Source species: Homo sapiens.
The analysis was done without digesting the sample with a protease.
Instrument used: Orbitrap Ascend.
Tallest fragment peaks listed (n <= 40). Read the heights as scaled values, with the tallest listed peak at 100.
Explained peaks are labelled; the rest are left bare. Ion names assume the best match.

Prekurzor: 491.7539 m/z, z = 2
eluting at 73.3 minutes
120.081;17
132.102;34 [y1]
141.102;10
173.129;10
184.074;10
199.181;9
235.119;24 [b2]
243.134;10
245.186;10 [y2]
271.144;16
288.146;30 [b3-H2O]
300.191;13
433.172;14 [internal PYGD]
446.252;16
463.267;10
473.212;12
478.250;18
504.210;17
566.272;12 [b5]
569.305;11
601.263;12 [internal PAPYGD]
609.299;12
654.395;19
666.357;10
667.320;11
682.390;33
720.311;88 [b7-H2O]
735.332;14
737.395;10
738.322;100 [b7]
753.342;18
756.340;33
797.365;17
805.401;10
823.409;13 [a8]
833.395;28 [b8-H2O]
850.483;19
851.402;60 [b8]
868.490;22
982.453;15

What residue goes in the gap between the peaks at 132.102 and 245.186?
The peaks are 113.084 apart, matching leucine or isoleucine (L/I) with residue mass 113.084.

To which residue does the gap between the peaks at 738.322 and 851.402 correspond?
Gap of 113.080 observed, consistent with residue mass 113.084 for leucine or isoleucine (L/I).

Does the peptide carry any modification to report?
No reportable modification.

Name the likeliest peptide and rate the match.
- HPAPYGDLL - confident, 99%

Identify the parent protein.
Zinc finger protein GLI2 (GLI2, P10070), residues 186 to 194.

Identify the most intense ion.
mz=738.322; ion=b7; description=the first 7 residues (HPAPYGD), charge 1+